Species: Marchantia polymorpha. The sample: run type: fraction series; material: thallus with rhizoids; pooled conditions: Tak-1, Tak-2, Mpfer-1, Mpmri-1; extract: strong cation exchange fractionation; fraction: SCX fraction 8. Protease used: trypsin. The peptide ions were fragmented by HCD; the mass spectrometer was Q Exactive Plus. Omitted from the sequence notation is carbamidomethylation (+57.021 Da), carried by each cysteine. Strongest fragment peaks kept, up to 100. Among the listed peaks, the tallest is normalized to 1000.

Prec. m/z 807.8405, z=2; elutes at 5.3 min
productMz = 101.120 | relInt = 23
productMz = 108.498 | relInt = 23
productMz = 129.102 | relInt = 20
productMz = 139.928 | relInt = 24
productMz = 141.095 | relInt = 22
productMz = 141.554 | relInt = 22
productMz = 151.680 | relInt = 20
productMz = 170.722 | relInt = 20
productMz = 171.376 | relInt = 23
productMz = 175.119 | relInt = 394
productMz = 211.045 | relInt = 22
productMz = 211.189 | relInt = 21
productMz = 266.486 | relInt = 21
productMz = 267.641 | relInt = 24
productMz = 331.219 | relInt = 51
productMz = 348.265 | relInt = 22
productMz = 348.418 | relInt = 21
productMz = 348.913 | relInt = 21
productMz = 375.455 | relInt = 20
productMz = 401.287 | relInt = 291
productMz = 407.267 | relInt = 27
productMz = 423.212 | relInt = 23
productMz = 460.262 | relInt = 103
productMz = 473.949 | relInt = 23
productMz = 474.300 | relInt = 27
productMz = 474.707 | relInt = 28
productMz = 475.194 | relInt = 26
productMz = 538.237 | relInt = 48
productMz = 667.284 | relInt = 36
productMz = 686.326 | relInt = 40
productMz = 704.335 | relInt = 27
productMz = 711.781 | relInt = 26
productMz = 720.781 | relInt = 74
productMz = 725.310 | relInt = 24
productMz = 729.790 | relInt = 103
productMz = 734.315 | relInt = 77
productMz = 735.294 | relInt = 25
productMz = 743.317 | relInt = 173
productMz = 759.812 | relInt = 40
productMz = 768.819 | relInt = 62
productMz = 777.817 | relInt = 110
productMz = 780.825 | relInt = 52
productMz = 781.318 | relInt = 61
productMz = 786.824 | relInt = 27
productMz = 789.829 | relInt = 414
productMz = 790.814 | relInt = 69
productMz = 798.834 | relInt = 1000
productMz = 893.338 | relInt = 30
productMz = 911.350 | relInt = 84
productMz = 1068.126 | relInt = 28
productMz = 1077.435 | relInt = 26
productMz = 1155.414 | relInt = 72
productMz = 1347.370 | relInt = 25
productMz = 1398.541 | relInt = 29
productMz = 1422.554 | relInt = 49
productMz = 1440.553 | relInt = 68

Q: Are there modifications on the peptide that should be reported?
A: No modification to report.

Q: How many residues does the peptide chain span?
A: Residues: 12.

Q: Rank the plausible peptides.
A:
* EHRDEEDEDERR [firm, 99%]

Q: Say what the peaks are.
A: 175.119: y1 | 331.219: y2 | 423.212: b3 | 460.262: y3 | 474.707: y7^2 | 538.237: b4 | 667.284: b5 | 686.326: y5-18 | 704.335: y5 | 711.781: b11-18^2 | 720.781: b11^2 | 734.315: y11-18^2 | 743.317: y11^2 | 798.834: prec-18^2 | 893.338: b7-18 | 911.350: b7 | 1077.435: y8 | 1155.414: b9 | 1422.554: b11-18 | 1440.553: b11

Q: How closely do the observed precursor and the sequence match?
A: The error is -0.1 ppm relative to the theoretical m/z of 807.8406.

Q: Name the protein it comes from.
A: CWF21 domain-containing protein (AXG93_517s1310, A0A176VLH2), residues 284 to 295.

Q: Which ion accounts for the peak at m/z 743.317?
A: The ion y11^2 accounts for m/z 743.317: the last 11 residues (HRDEEDEDERR), charge 2+.